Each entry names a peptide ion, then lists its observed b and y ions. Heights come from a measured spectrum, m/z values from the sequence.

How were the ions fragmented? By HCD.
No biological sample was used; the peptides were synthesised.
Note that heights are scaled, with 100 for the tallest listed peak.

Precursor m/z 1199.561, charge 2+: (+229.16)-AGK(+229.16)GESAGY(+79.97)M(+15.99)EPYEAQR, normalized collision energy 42
175.119/60.0% "y1"
301.207/21.0% "b1"
303.178/15.0% "y2"
358.229/7.0% "b2"
374.215/58.0% "y3"
503.257/17.0% "y4"
558.824/8.0% "b8^2"
666.321/9.0% "y5"
680.339/9.0% "b9^2"
715.487/23.0% "b3"
763.373/100.0% "y6"
772.508/13.0% "b4"
818.378/8.0% "b11^2"
892.416/14.0% "y7"
901.551/26.0% "b5"
988.583/15.0% "b6"
1059.620/8.0% "b7"
1116.641/10.0% "b8"

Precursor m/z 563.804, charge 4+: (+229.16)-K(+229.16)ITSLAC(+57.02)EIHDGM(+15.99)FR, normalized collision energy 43
175.119/56.0% "y1"
294.218/20.0% "b1^2"
322.187/13.0% "y2"
350.760/12.0% "b2^2"
389.669/13.0% "y6^2"
401.284/24.0% "b3^2"
444.800/79.0% "b4^2"
446.211/2.0% "y7^2"
501.342/91.0% "b5^2"
526.244/12.0% "y4"
536.860/100.0% "b6^2"
537.981/2.0% "b10^3"
576.324/6.0% "b11^3"
587.428/8.0% "b1"
616.875/40.0% "b7^2"
641.271/12.0% "y5"
681.397/42.0% "b8^2"
700.512/3.0% "b2"
737.939/5.0% "b9^2"
778.330/6.0% "y6"
801.560/2.0% "b3"
888.592/3.0% "b4"
1001.676/5.0% "b5"
1072.713/6.0% "b6"

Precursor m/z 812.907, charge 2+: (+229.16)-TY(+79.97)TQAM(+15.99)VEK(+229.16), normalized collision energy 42
331.218/59.0% "b1"
376.276/100.0% "y1"
505.318/59.0% "y2"
574.248/28.0% "b2"
604.387/43.0% "y3"
675.295/22.0% "b3"
751.422/5.0% "y4"
803.354/57.0% "b4"
874.391/47.0% "b5"
1021.426/3.0% "b6"

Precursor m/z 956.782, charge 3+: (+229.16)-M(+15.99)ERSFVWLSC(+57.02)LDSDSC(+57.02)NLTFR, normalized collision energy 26
591.302/11.1% "b7^2"
647.844/33.3% "b8^2"
691.360/22.2% "b9^2"
771.376/33.3% "b10^2"
827.918/33.3% "b11^2"
885.431/100.0% "b12^2"
897.425/55.6% "y7"
928.947/11.1% "b13^2"
986.461/77.8% "b14^2"
986.948/33.3% "y16^2"
1099.484/66.7% "y9"
1214.511/33.3% "y10"
1223.556/11.1% "b18^2"
1327.595/22.2% "y11"
1574.657/22.2% "y13"

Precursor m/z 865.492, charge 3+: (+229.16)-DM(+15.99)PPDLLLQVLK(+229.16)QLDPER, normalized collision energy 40
175.119/27.0% "y1"
304.162/1.0% "y2"
345.197/25.0% "b1"
401.214/100.0% "y3"
492.233/7.0% "b2"
516.241/2.0% "y4"
614.367/1.0% "y8^2"
629.325/1.0% "y5"
727.930/1.0% "y10^2"
757.384/3.0% "y6"
784.472/2.0% "y11^2"
801.365/9.0% "b5"
897.556/3.0% "y13^2"
914.449/6.0% "b6"
1003.596/2.0% "y15^2"
1027.533/4.0% "b7"
1052.122/4.0% "y16^2"
1097.631/2.0% "b15^2"
1114.642/4.0% "y7"
1140.617/1.0% "b8"
1227.726/5.0% "y8"
1326.794/3.0% "y9"
1454.853/3.0% "y10"
1567.937/2.0% "y11"

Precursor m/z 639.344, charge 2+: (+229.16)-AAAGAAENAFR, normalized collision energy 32
175.119/100.0% "y1"
301.207/90.0% "b1"
322.187/11.0% "y2"
372.244/60.0% "b2"
393.224/7.0% "y3"
443.282/36.0% "b3"
500.303/24.0% "b4"
507.267/68.0% "y4"
571.340/51.0% "b5"
636.310/10.0% "y5"
642.377/57.0% "b6"
707.347/10.0% "y6"
771.420/60.0% "b7"
778.384/9.0% "y7"
835.406/39.0% "y8"
885.463/25.0% "b8"
906.443/37.0% "y9"
956.500/34.0% "b9"
977.480/55.0% "y10"
1103.568/19.0% "b10"

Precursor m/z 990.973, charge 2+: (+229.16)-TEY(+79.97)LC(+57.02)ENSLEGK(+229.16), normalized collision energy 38
331.218/34.0% "b1"
376.276/42.0% "y1"
433.297/100.0% "y2"
460.260/58.0% "b2"
562.340/44.0% "y3"
675.424/20.0% "y4"
703.290/31.0% "b3"
762.456/24.0% "y5"
816.374/18.0% "b4"
876.499/23.0% "y6"
976.405/9.0% "b5"
1005.541/14.0% "y7"
1105.447/11.0% "b6"
1165.572/17.0% "y8"
1219.490/10.0% "b7"
1278.656/8.0% "y9"
1306.522/4.0% "b8"
1521.686/4.0% "y10"
1548.649/6.0% "b10"

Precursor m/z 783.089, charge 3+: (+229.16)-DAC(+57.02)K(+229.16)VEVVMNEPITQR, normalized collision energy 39
175.119/37.0% "y1"
303.178/5.0% "y2"
345.197/28.0% "b1"
404.225/8.0% "y3"
416.234/9.0% "b2"
467.265/21.0% "b4^2"
516.799/18.0% "b5^2"
517.309/10.0% "y4"
576.265/5.0% "b3"
581.321/100.0% "b6^2"
614.362/63.0% "y5"
630.855/65.0% "b7^2"
680.389/54.0% "b8^2"
743.405/7.0% "y6"
745.909/20.0% "b9^2"
802.931/24.0% "b10^2"
857.448/15.0% "y7"
867.452/23.0% "b11^2"
886.501/7.0% "y13^2"
966.516/5.0% "y14^2"
988.488/21.0% "y8"
1002.034/10.0% "y15^2"
1087.556/16.0% "y9"
1186.625/14.0% "y10"
1315.667/11.0% "y11"
1414.736/7.0% "y12"

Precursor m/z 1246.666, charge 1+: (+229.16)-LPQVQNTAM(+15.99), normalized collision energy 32
166.053/3.0% "y1"
237.090/2.0% "y2"
338.138/2.0% "y3"
343.254/100.0% "b1"
440.307/8.0% "b2"
452.181/2.0% "y4"
568.366/62.0% "b3"
580.240/4.0% "y5"
667.434/63.0% "b4"
679.308/2.0% "y6"
795.493/52.0% "b5"
904.419/24.0% "y8"
909.536/41.0% "b6"
1010.583/33.0% "b7"
1081.620/28.0% "b8"

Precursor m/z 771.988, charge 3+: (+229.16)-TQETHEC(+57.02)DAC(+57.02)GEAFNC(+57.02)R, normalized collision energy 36
175.119/21.0% "y1"
331.218/7.0% "b1"
413.716/55.0% "b5^2"
449.193/18.0% "y3"
459.276/6.0% "b2"
478.238/77.0% "b6^2"
558.253/32.0% "b7^2"
588.319/39.0% "b3"
596.261/16.0% "y4"
615.767/100.0% "b8^2"
651.285/41.0% "b9^2"
667.298/43.0% "y5"
689.367/78.0% "b4"
759.811/6.0% "b11^2"
796.341/8.0% "y6"
813.298/9.0% "y13^2"
824.332/21.0% "b12^2"
826.426/32.0% "b5"
853.362/61.0% "y7"
859.851/9.0% "b13^2"
955.468/8.0% "b6"
1013.393/51.0% "y8"
1084.430/52.0% "y9"
1199.457/35.0% "y10"
1359.487/41.0% "y11"
1488.530/21.0% "y12"

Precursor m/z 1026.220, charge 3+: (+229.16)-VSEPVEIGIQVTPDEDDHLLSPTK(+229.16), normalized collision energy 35
329.239/22.0% "b1"
376.276/24.0% "y1"
416.271/11.0% "b2"
477.323/6.0% "y2"
512.821/3.0% "y7^2"
545.313/62.0% "b3"
574.376/100.0% "y3"
642.366/9.0% "b4"
661.408/86.0% "y4"
692.370/2.0% "y10^2"
741.434/36.0% "b5"
774.492/66.0% "y5"
798.409/12.0% "y12^2"
848.933/5.0% "y13^2"
870.477/91.0% "b6"
887.576/30.0% "y6"
898.467/2.0% "y14^2"
983.561/37.0% "b7"
1024.635/15.0% "y7"
1040.583/73.0% "b8"
1095.542/6.0% "b18^2"
1139.662/8.0% "y8"
1152.084/3.0% "b19^2"
1153.667/33.0% "b9"
1208.626/2.0% "b20^2"
1254.689/4.0% "y9"
1281.725/24.0% "b10"
1380.794/13.0% "b11"
1383.732/4.0% "y10"
1481.841/12.0% "b12"
1498.759/2.0% "y11"
1595.811/22.0% "y12"
1693.921/2.0% "b14"
1696.859/7.0% "y13"
1795.927/3.0% "y14"

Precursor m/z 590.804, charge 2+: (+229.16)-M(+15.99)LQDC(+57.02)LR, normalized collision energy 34
175.119/65.2% "y1"
288.203/8.7% "y2"
377.206/10.9% "b1"
448.234/100.0% "y3"
490.290/6.5% "b2"
563.261/10.9% "y4"
618.348/4.3% "b3"
691.319/15.2% "y5"
733.375/10.9% "b4"
804.403/30.4% "y6"
893.406/6.5% "b5"

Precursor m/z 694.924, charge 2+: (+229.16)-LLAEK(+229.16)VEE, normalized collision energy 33
343.254/70.0% "b1"
456.338/41.0% "b2"
507.342/37.0% "b5^2"
527.375/18.0% "b3"
556.876/63.0% "b6^2"
621.397/100.0% "b7^2"
656.418/24.0% "b4"
733.429/25.0% "y4"
862.472/14.0% "y5"
933.509/36.0% "y6"
1046.593/45.0% "y7"